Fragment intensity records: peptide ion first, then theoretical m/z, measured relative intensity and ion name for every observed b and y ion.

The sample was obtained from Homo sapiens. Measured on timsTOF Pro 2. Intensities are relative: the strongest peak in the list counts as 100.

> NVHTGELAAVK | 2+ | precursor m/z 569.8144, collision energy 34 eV
317.218/58 [y3]
351.178/82 [b3]
452.225/44 [b4]
630.382/64 [y6]
638.289/25 [b6]
687.404/57 [y7]
751.373/12 [b7]
788.451/100 [y8]
822.410/18 [b8]
893.448/57 [b9]
925.510/64 [y9]

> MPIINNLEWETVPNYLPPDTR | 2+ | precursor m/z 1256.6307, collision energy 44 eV
585.299/95 [y5]
698.383/100 [y6]
796.439/69 [b7]
861.446/55 [y7]
925.481/18 [b8]
1072.542/76 [y9]
1111.560/34 [b9]
1401.701/87 [y12]
1440.719/81 [b12]

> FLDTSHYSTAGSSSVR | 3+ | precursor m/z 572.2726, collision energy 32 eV
261.160/100 [b2]
448.251/64 [y4]
535.283/70 [y5]
564.266/60 [b5]
592.305/60 [y6]
619.792/81 [y12^2]
663.342/68 [y7]
670.315/83 [y13^2]
727.829/66 [y14^2]
764.390/60 [y8]
784.371/90 [y15^2]
851.422/45 [y9]
1014.485/68 [y10]
1151.544/11 [y11]

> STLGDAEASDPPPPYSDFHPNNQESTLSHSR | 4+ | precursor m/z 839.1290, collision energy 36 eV
399.210/100 [y3]
674.299/85 [b7]
685.326/64 [y12^2]
753.856/91 [y13^2]
947.395/47 [b10]
1044.448/13 [b11]
1058.478/67 [y18^2]
1107.004/78 [y19^2]
1155.501/55 [b22^2]
1155.530/71 [y20^2]
1204.057/84 [y21^2]

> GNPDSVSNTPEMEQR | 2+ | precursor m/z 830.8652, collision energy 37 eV
303.178/40 [y2]
384.151/29 [b4]
432.220/32 [y3]
471.183/72 [b5]
563.261/53 [y4]
570.252/59 [b6]
657.284/50 [b7]
771.327/41 [b8]
789.356/100 [y6]
872.374/78 [b9]
890.404/55 [y7]
969.427/24 [b10]
1004.447/41 [y8]
1091.479/25 [y9]
1190.547/23 [y10]
1277.579/20 [y11]
1489.659/37 [y13]

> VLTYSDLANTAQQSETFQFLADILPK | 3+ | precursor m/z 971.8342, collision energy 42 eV
244.166/100 [y2]
357.250/80 [y3]
470.334/43 [y4]
477.271/69 [b4]
585.361/94 [y5]
596.342/68 [y10^2]
656.398/61 [y6]
679.330/22 [b6]
754.903/51 [y13^2]
769.482/82 [y7]
792.414/54 [b7]
863.451/49 [b8]
916.550/61 [y8]
977.494/47 [b9]
1044.609/63 [y9]
1149.579/68 [b11]
1191.677/54 [y10]
1277.637/60 [b12]
1292.725/64 [y11]
1405.696/27 [b13]
1421.767/53 [y12]
1508.800/35 [y13]

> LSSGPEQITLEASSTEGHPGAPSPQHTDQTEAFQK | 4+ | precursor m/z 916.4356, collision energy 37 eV
275.171/68 [y2]
571.272/83 [b6]
602.783/21 [y10^2]
699.331/54 [b7]
812.415/9 [b8]
851.426/29 [y7]
912.934/100 [b18^2]
913.463/71 [b9]
919.937/92 [y17^2]
1025.490/95 [b21^2]
1026.547/56 [b10]
1081.499/32 [y20^2]
1132.022/52 [y21^2]
1155.589/23 [b11]
1204.559/24 [y10]
1254.573/42 [y24^2]

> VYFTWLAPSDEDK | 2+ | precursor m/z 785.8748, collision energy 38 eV
263.139/72 [b2]
391.182/31 [y3]
410.207/68 [b3]
506.209/35 [y4]
690.294/100 [y6]
697.334/57 [b5]
761.331/97 [y7]
874.415/67 [y8]
881.456/44 [b7]
978.508/8 [b8]
1060.495/17 [y9]
1161.542/32 [y10]
1308.611/54 [y11]
1309.610/39 [b11]

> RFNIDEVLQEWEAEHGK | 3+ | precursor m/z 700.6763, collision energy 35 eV
437.725/100 [b7^2]
531.304/38 [b4]
541.273/69 [y5]
646.331/42 [b5]
670.315/58 [y6]
775.373/36 [b6]
856.395/31 [y7]
874.442/53 [b7]
977.458/16 [b16^2]
985.437/43 [y8]
987.526/31 [b8]
1113.496/38 [y9]
1115.584/27 [b9]

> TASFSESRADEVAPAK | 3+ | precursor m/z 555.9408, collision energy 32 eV
218.150/45 [y2]
315.203/92 [y3]
386.240/39 [y4]
485.308/51 [y5]
586.799/100 [y11^2]
630.315/68 [y12^2]
703.849/70 [y13^2]
729.378/16 [y7]
747.365/69 [y14^2]
1181.507/40 [b11]
1259.623/45 [y12]

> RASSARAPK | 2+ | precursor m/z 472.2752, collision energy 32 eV
315.203/44 [y3]
471.304/97 [y4]
542.341/10 [y5]
629.348/66 [b6]
629.373/100 [y6]
787.442/66 [y8]
797.438/67 [b8]

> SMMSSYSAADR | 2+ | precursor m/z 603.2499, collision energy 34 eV
219.080/28 [b2]
350.120/13 [b3]
361.183/23 [y3]
432.220/33 [y4]
437.152/19 [b4]
519.252/28 [y5]
682.315/51 [y6]
769.348/37 [y7]
856.380/100 [y8]
987.420/55 [y9]
1118.460/11 [y10]

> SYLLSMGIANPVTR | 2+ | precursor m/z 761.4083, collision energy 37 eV
251.103/38 [b2]
364.187/31 [b3]
472.288/60 [y4]
564.303/60 [b5]
586.331/17 [y5]
657.368/18 [y6]
770.452/54 [y7]
827.473/87 [y8]
865.449/33 [b8]
958.514/28 [y9]
1045.546/100 [y10]
1158.630/54 [y11]

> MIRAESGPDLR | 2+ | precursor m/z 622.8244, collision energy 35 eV
288.203/45 [y2]
403.230/30 [y3]
557.304/32 [y5]
745.366/17 [b7]
842.419/39 [b8]
957.446/100 [b9]
1070.530/20 [b10]